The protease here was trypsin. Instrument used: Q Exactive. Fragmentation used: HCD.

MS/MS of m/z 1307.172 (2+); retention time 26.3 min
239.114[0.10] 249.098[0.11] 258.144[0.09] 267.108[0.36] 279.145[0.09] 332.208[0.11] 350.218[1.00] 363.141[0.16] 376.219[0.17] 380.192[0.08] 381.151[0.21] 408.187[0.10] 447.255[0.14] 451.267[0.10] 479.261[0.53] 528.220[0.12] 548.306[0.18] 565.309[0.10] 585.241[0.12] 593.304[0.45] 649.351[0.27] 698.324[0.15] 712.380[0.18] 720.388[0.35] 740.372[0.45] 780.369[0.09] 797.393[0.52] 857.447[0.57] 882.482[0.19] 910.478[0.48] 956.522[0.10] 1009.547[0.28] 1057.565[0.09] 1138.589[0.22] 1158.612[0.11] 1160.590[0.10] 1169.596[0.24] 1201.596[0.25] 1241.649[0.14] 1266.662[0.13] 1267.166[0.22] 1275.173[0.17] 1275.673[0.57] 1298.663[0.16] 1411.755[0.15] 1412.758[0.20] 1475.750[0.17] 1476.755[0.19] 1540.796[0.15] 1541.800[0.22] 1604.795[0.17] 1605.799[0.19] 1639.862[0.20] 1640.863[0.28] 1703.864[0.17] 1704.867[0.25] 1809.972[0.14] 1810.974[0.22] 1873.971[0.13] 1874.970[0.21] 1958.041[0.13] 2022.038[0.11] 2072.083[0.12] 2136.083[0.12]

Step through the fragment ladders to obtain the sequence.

The precursor ion at m/z 1307.172 carries charge 2+, so its neutral mass is 2612.329 Da.

y ions read from the C-terminal end; the starting point is water plus a proton (19.018):
y? 376.219: +357.201 = residues left unassigned
y? 447.255: +71.036 = A
y? 548.306: +101.051 = T
y? 649.351: +101.045 = T
y? 720.388: +71.037 = A
y? 857.447: +137.059 = H
y? 956.522: +99.075 = V
y? 1057.565: +101.043 = T
y? 1158.612: +101.047 = T
y? 1475.750: +317.138 = a gap, perhaps M + W
y? 1604.795: +129.045 = E
y? 1703.864: +99.069 = V
y? 1873.971: +170.107 = a gap, perhaps A + V, or G + L/I
Delta (MH+ - last y): 739.37 = residues left unassigned

b series | from N-terminus | start H+ (1.007):
b? 350.218: +349.211 = residues left unassigned
b? 479.261: +129.043 = E
b? 593.304: +114.043 = N
b? 740.372: +147.068 = F
b? 797.393: +57.021 = G
b? 910.478: +113.085 = L/I
b? 1009.547: +99.069 = V
b? 1138.589: +129.042 = E

Together the steps give [349.211 Da]ENFGLVE[317.138 Da]TTVHATTA[357.201 Da], with each open stretch written as its mass. Read L as L or I.

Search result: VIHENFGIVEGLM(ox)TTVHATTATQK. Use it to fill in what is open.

349.211 = VIH (calculated 349.211)
317.138 = GLM(ox) (calculated 317.141)
357.201 = TQK (calculated 357.201)
Total: 2612.327 Da calculated, 2612.329 Da from the precursor.

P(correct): 0.99
Interpreted peaks: y3 at 376.219 | y4 at 447.255 | y5 at 548.306 | y6 at 649.351 | y7 at 720.388 | y8 at 857.447 | y9 at 956.522 | y10 at 1057.565 | y11 at 1158.612 | y14 at 1475.750 | y15 at 1604.795 | y16 at 1703.864 | y18 at 1873.971 | b3 at 350.218 | b4 at 479.261 | b5 at 593.304 | b6 at 740.372 | b7 at 797.393 | b8 at 910.478 | b9 at 1009.547 | b10 at 1138.589 | y2-NH3 at 258.144 | y12-CH4SO at 1241.649 | y14-CH4SO at 1411.755 | y15-CH4SO at 1540.796 | y16-CH4SO at 1639.862 | y18-CH4SO at 1809.972 | b3-H2O at 332.208 | b7-NH3 at 780.369 | a4 at 451.267 | a5 at 565.309 | a6 at 712.380 | a8 at 882.482 | precursor-CH4SO^2 at 1275.173 | precursor-NH3^2 at 1298.663 | internal HE-CO at 239.114 | internal HE-H2O at 249.098 | internal HE at 267.108 | internal HEN-H2O at 363.141 | internal IHE at 380.192 | internal HEN at 381.151 | internal HENF at 528.220 | y14-CH4SO isotope at 1412.758 | y14 isotope at 1476.755 | y15-CH4SO isotope at 1541.800 | y15 isotope at 1605.799 | y16-CH4SO isotope at 1640.863 | y16 isotope at 1704.867 | y18-CH4SO isotope at 1810.974 | y18 isotope at 1874.970